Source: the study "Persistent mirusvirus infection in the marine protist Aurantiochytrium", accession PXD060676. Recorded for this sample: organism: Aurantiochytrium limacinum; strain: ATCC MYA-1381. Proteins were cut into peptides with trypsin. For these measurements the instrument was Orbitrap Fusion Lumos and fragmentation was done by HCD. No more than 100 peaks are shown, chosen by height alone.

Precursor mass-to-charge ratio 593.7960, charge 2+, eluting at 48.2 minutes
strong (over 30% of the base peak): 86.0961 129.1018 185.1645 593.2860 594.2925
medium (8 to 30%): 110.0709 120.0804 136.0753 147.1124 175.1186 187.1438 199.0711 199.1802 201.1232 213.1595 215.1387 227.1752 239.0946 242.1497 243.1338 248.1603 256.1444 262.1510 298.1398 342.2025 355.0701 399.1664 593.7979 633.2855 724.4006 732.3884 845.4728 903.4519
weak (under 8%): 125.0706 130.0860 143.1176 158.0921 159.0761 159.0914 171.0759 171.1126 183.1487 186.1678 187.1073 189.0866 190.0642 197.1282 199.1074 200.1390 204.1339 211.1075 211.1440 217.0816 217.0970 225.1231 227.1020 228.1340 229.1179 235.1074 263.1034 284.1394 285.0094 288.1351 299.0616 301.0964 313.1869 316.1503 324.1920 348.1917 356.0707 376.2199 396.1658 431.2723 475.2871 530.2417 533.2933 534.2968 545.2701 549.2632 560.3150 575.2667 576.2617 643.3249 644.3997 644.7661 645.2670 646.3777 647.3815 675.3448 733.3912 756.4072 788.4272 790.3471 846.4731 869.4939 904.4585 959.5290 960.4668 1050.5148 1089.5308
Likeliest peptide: PWDIDEQRK
Match confidence: probable
Runners-up: n/a
Molecular formula: C52H79N15O17; Precursor mass error: -0.3 ppm; Explained intensity: 21%; Bond coverage: 7 of 8; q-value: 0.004; Precursor neutral mass: 1185.577 Da; Termini: one end was not made by the enzyme; Stretches of unproven order: Q7-R8
Peak annotations: {"86.0961": "Imm-L/I", "129.1018": "y1-H2O", "903.4519": "y7", "593.7979": "prec++", "147.1124": "y1", "256.1444": "a2", "399.1664": "b3", "788.4272": "y6", "675.3448": "y5", "130.0860": "y1-NH3", "545.2701": "y8++", "284.1394": "b2", "904.4585": "y7 M+1", "159.0914": "Imm-W", "1089.5308": "y8", "560.3150": "y4", "431.2723": "y3"}